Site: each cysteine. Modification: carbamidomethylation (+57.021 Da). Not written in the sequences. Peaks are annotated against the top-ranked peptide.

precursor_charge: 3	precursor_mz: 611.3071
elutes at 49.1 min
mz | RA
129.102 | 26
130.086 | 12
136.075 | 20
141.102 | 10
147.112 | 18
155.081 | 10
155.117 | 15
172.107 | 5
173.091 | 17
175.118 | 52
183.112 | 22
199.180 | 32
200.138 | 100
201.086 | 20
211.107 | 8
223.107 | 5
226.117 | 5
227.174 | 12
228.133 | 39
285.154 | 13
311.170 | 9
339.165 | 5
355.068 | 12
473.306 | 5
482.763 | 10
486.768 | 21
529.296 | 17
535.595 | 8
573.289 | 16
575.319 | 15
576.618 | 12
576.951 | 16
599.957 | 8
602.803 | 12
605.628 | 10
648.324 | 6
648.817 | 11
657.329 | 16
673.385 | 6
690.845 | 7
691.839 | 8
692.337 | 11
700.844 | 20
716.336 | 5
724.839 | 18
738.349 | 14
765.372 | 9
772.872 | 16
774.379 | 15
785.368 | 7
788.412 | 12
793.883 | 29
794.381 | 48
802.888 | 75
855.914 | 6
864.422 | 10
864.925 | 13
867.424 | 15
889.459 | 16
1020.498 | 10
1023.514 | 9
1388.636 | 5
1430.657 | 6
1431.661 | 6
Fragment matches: 175.118 [y1], 200.138 [a2], 211.107 [b2-NH3], 228.133 [b2], 285.154 [b3], 486.768 [y7++], 535.595 [y13+++], 573.289 [y14+++], 605.628 [prec-NH3+++], 648.324 [y10-H2O++], 648.817 [y10-NH3++], 657.329 [y10++], 691.839 [y11-H2O++], 692.337 [y11-NH3++], 700.844 [y11++], 765.372 [y12-H2O++], 774.379 [y12++], 793.883 [y13-H2O++], 794.381 [y13-NH3++], 802.888 [y13++]
First choice: NLGFSPEDREENIRR
P(correct): 90%
Modified residues: none | Molecular formula: C76H122N26O27 | Share of listed intensity explained: 49% | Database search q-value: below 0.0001 | Protein's organism: Sparus aurata | Neutral mass: 1830.899 Da | Order not shown by the fragments: P6-D8, R9-R14

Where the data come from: Source organism: Sparus aurata. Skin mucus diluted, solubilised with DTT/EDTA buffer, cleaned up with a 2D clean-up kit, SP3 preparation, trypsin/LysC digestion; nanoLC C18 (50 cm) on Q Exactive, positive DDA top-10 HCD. Conditions of this sample: material: skin mucus; treatment: hypoxia. Digestion: trypsin. The instrument was Q Exactive.